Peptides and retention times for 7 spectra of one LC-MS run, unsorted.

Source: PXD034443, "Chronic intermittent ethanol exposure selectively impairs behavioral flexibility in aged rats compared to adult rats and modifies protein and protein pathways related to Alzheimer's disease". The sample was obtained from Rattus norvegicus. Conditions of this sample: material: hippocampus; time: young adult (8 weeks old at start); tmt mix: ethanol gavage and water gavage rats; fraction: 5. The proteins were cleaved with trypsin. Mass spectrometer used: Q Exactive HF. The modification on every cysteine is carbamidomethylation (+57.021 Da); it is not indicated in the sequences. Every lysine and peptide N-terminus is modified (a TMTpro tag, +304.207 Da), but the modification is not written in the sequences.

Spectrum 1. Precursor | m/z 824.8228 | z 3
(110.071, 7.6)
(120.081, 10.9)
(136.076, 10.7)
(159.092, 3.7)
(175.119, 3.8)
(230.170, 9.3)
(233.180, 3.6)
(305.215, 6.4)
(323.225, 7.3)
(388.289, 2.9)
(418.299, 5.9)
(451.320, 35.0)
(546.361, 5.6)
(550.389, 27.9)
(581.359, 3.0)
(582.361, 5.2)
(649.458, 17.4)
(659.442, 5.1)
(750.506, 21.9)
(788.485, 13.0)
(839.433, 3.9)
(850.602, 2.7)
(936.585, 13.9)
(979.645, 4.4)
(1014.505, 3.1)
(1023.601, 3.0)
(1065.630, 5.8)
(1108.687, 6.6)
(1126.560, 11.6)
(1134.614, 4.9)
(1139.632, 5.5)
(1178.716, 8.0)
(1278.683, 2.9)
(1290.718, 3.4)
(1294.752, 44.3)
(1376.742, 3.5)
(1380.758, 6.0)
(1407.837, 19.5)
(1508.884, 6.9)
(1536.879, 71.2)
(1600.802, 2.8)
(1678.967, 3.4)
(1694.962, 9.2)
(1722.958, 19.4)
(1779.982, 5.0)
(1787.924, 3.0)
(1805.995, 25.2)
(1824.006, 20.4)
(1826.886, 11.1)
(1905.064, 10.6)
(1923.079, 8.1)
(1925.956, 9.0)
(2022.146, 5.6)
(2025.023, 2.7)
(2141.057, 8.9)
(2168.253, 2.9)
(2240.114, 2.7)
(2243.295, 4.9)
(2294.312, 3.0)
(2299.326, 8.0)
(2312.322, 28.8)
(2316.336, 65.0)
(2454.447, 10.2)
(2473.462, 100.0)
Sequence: LKEEADLEWTVVK
Confidence in the match: 0.99
Fragment annotation:
| m/z | ion |
|---|---|
| 159.09 | immonium W |
| 305.22 | cleaved tag |
| 418.30 | b1 |
| 451.32 | y1 |
| 550.39 | y2 |
| 581.36 | b5-H2O++ |
| 649.46 | y3 |
| 750.51 | y4 |
| 850.60 | b2 |
| 936.59 | y5 |
| 979.65 | b3 |
| 1065.63 | y6 |
| 1108.69 | b4 |
| 1178.72 | y7 |
| 1294.75 | b6 |
| 1407.84 | b7 |
| 1508.88 | a8 |
| 1536.88 | b8 |
| 1694.96 | a9 |
| 1722.96 | b9 |
| 1806.00 | b10-H2O |
| 1824.01 | b10 |
| 1905.06 | b11-H2O |
| 1923.08 | b11 |
| 2022.15 | b12 |
RT (min): 87.4

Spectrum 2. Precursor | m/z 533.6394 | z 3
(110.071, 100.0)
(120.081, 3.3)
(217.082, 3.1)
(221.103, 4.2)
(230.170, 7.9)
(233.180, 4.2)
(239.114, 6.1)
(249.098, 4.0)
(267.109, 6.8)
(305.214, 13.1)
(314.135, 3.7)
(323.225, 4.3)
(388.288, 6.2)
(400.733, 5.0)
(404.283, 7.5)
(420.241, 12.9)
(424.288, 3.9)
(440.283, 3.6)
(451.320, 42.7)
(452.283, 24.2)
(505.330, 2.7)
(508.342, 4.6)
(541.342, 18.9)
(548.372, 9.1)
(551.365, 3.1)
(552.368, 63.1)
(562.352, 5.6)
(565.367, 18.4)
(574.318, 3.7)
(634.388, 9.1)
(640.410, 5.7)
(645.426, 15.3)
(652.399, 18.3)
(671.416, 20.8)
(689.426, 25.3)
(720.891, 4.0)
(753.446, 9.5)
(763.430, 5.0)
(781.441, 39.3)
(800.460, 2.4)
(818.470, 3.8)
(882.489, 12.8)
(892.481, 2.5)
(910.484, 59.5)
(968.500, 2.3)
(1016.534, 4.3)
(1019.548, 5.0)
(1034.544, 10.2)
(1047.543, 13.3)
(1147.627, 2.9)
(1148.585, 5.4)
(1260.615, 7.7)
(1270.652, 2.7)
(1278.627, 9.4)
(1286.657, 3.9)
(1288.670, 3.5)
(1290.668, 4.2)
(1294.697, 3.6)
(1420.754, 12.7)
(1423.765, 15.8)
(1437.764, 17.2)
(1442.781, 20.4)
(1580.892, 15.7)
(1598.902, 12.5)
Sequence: FLSEEHTK
Confidence in the match: 0.99
Fragment annotation:
| m/z | ion |
|---|---|
| 110.07 | immonium H |
| 120.08 | immonium F |
| 217.08 | int. SE |
| 221.10 | int. HT-H2O |
| 239.11 | int. HT |
| 249.10 | int. EH-H2O |
| 267.11 | int. EH |
| 305.21 | cleaved tag |
| 400.73 | y4-H2O++ |
| 424.29 | a1 |
| 451.32 | y1 |
| 452.28 | b1 |
| 552.37 | y2 |
| 565.37 | b2 |
| 574.32 | y7++ |
| 634.39 | b3-H2O |
| 652.40 | b3 |
| 671.42 | y3-H2O |
| 689.43 | y3 |
| 753.45 | a4 |
| 763.43 | b4-H2O |
| 781.44 | b4 |
| 800.46 | y4-H2O |
| 818.47 | y4 |
| 882.49 | a5 |
| 892.48 | b5-H2O |
| 910.48 | b5 |
| 1016.53 | y6-H2O |
| 1019.55 | a6 |
| 1034.54 | y6 |
| 1047.54 | b6 |
| 1147.63 | y7 |
| 1148.59 | b7 |
| 1598.90 | parent |
RT (min): 50.4

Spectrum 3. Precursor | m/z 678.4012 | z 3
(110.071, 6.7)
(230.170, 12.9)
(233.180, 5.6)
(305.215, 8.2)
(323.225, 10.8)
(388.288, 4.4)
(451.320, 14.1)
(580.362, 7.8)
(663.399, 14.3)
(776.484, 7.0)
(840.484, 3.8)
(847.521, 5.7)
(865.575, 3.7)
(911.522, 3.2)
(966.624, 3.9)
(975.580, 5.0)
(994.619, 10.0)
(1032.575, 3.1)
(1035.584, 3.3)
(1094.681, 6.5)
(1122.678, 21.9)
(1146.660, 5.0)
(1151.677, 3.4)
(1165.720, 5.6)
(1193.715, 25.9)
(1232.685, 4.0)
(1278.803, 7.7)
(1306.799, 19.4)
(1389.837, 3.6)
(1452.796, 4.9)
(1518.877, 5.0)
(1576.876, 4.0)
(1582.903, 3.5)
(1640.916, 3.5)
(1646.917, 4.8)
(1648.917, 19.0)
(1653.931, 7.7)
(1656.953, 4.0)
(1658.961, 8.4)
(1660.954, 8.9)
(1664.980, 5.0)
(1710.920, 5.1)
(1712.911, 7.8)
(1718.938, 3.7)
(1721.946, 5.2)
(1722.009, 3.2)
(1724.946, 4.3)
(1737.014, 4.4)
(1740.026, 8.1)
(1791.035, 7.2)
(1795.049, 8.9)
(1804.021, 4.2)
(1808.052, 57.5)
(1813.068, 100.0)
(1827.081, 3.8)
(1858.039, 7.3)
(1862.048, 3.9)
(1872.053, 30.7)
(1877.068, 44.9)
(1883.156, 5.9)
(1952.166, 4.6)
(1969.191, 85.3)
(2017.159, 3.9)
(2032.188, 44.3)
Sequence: KQEQALM[+15.9949]EK
Confidence in the match: 0.99
Fragment annotation:
| m/z | ion |
|---|---|
| 305.22 | cleaved tag |
| 451.32 | y1 |
| 580.36 | y2 |
| 663.40 | y3-CH4SO |
| 776.48 | y4-CH4SO |
| 840.48 | y4 |
| 847.52 | y5-CH4SO |
| 865.58 | b2 |
| 911.52 | y5 |
| 966.62 | a3 |
| 975.58 | y6-CH4SO |
| 994.62 | b3 |
| 1094.68 | a4 |
| 1122.68 | b4 |
| 1165.72 | a5 |
| 1193.72 | b5 |
| 1232.69 | y8-CH4SO |
| 1278.80 | a6 |
| 1306.80 | b6 |
| 1389.84 | b7-CH4SO |
| 1518.88 | b8-CH4SO |
RT (min): 43.2

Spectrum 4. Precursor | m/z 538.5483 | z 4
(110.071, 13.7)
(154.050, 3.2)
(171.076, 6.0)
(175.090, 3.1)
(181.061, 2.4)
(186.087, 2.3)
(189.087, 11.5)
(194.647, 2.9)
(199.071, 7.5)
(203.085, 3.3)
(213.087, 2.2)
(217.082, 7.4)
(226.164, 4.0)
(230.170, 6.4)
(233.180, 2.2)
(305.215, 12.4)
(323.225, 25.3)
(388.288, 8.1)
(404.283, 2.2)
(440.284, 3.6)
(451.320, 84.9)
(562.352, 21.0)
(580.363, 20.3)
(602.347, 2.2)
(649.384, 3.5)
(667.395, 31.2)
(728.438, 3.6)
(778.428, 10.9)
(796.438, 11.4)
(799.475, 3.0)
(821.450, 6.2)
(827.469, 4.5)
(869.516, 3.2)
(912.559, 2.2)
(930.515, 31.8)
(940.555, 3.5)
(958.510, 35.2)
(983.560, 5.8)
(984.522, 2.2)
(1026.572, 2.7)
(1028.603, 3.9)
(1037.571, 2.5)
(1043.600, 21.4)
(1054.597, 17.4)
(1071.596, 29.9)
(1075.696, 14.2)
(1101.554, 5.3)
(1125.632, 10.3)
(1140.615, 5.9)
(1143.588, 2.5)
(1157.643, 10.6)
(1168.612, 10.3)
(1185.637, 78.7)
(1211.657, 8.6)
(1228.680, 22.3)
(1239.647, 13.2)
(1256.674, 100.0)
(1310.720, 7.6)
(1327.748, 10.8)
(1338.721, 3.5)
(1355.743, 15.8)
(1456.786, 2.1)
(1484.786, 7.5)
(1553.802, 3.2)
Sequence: MALSNHLNAVESEK
Confidence in the match: 0.99
Fragment annotation:
| m/z | ion |
|---|---|
| 110.07 | immonium H |
| 186.09 | int. NA |
| 189.09 | int. ES-CO |
| 199.07 | int. ES-H2O |
| 217.08 | int. ES |
| 226.16 | y1++ |
| 305.22 | cleaved tag |
| 451.32 | y1 |
| 562.35 | y2-H2O |
| 580.36 | y2 |
| 649.38 | y3-H2O |
| 667.40 | y3 |
| 778.43 | y4-H2O |
| 796.44 | y4 |
| 821.45 | b5 |
| 930.52 | a6 |
| 958.51 | b6 |
| 1043.60 | a7 |
| 1071.60 | b7 |
| 1157.64 | a8 |
| 1168.61 | b8-NH3 |
| 1185.64 | b8 |
| 1228.68 | a9 |
| 1239.65 | b9-NH3 |
| 1256.67 | b9 |
| 1327.75 | a10 |
| 1338.72 | b10-NH3 |
| 1355.74 | b10 |
| 1456.79 | a11 |
| 1484.79 | b11 |
| 1553.80 | b12-H2O |
RT (min): 45.8

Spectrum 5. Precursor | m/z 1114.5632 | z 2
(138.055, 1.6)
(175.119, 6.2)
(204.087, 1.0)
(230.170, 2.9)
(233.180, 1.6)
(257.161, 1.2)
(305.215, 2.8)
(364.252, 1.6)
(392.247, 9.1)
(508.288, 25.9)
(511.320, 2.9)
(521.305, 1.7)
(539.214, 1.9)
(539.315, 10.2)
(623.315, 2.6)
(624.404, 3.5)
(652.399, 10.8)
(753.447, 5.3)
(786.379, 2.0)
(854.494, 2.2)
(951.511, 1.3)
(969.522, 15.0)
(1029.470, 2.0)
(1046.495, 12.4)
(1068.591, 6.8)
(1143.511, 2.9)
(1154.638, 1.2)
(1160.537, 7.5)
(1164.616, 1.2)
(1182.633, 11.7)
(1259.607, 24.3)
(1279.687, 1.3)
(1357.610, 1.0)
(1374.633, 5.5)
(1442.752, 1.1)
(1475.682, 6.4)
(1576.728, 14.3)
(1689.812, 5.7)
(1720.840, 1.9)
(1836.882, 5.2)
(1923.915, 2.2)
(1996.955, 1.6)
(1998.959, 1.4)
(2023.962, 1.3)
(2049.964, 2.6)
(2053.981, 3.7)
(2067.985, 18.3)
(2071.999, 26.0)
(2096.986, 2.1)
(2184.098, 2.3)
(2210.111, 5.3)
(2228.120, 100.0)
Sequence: SFITTDVNPYYDSFVR
Confidence in the match: 0.99
Fragment annotation:
| m/z | ion |
|---|---|
| 175.12 | y1 |
| 257.16 | y2-NH3 |
| 305.22 | cleaved tag |
| 364.25 | a1 |
| 392.25 | b1 |
| 508.29 | y4 |
| 511.32 | a2 |
| 521.31 | b2-H2O |
| 539.21 | int. PYYD |
| 539.32 | b2 |
| 623.32 | y5 |
| 624.40 | a3 |
| 652.40 | b3 |
| 753.45 | b4 |
| 786.38 | y6 |
| 854.49 | b5 |
| 951.51 | b6-H2O |
| 969.52 | b6 |
| 1029.47 | y8-NH3 |
| 1046.50 | y8 |
| 1068.59 | b7 |
| 1143.51 | y9-NH3 |
| 1154.64 | a8 |
| 1160.54 | y9 |
| 1164.62 | b8-H2O |
| 1182.63 | b8 |
| 1259.61 | y10 |
| 1279.69 | b9 |
| 1357.61 | y11-NH3 |
| 1374.63 | y11 |
| 1442.75 | b10 |
| 1475.68 | y12 |
| 1576.73 | y13 |
| 1689.81 | y14 |
| 1720.84 | b12 |
| 1836.88 | y15 |
| 2228.12 | parent |
RT (min): 97.0

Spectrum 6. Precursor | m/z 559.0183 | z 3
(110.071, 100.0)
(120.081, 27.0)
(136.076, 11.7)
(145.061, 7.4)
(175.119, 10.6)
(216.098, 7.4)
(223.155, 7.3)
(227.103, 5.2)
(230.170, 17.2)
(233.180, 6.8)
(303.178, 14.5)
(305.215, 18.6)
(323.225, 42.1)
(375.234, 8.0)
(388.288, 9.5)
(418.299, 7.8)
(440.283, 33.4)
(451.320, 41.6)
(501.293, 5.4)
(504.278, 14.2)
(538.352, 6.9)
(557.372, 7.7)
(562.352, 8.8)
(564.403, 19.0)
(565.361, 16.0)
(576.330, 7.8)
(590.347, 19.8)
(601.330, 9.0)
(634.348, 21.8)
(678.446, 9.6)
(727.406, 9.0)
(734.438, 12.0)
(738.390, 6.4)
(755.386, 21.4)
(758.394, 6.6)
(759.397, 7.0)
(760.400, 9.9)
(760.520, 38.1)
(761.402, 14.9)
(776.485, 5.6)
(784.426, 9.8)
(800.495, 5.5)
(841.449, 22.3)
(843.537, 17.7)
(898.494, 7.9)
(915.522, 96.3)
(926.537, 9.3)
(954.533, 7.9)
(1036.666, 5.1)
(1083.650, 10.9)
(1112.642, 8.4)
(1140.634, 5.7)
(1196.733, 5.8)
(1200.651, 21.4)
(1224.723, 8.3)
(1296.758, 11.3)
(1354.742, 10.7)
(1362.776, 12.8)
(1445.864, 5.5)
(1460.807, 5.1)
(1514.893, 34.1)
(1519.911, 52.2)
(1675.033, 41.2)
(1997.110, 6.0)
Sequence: LRPEDPVLK
Confidence in the match: 0.99
Fragment annotation:
| m/z | ion |
|---|---|
| 305.22 | cleaved tag |
| 418.30 | b1 |
| 451.32 | y1 |
| 557.37 | b2-NH3 |
| 564.40 | y2 |
| 760.52 | y4 |
| 800.50 | b4 |
| 898.49 | b5-NH3 |
| 915.52 | b5 |
| 1196.73 | a8 |
| 1224.72 | b8 |
| 1675.03 | parent |
RT (min): 60.8

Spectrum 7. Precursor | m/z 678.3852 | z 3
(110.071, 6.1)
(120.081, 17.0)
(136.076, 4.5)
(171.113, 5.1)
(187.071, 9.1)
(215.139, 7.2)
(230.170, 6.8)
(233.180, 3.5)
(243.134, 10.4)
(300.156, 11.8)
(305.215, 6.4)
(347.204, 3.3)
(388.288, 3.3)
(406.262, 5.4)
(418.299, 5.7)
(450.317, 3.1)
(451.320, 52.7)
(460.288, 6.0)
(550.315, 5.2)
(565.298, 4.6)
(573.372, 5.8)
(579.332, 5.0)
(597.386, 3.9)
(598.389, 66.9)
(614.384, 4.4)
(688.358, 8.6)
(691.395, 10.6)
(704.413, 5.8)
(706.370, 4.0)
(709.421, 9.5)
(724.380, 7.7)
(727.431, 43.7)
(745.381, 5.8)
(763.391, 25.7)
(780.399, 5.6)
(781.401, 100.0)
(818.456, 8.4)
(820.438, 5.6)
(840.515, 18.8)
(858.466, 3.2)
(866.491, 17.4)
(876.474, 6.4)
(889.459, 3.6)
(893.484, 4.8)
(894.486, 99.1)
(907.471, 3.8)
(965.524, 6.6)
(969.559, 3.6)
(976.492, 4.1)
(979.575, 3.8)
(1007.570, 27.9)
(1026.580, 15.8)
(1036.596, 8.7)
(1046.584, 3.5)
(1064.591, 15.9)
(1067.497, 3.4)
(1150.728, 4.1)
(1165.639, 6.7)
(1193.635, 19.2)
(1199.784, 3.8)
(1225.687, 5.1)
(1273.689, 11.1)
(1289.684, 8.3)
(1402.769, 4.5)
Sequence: TSGSSGLLGELEFK
Confidence in the match: 0.99
Fragment annotation:
| m/z | ion |
|---|---|
| 120.08 | immonium F |
| 171.11 | int. GL |
| 187.07 | int. GE |
| 215.14 | int. EL-CO |
| 243.13 | int. EL |
| 300.16 | int. LGE |
| 305.22 | cleaved tag |
| 406.26 | b1 |
| 451.32 | y1 |
| 550.32 | b3 |
| 598.39 | y2 |
| 706.37 | b5-H2O |
| 709.42 | y3-H2O |
| 724.38 | b5 |
| 727.43 | y3 |
| 763.39 | b6-H2O |
| 781.40 | b6 |
| 840.52 | y4 |
| 866.49 | a7 |
| 876.47 | b7-H2O |
| 894.49 | b7 |
| 969.56 | y5 |
| 979.58 | a8 |
| 1007.57 | b8 |
| 1026.58 | y6 |
| 1036.60 | a9 |
| 1046.58 | b9-H2O |
| 1064.59 | b9 |
| 1165.64 | a10 |
| 1193.64 | b10 |
Probable co-eluting peptide: LGTDESCFNMILATR, charge 3, m/z 678.01; its peaks: y3 347.20, y4 460.29, y5 573.37, b4 691.40, y6 704.41, y7 818.46, b5 820.44, b6 907.47, y8 965.52, b7 1067.50
RT (min): 95.3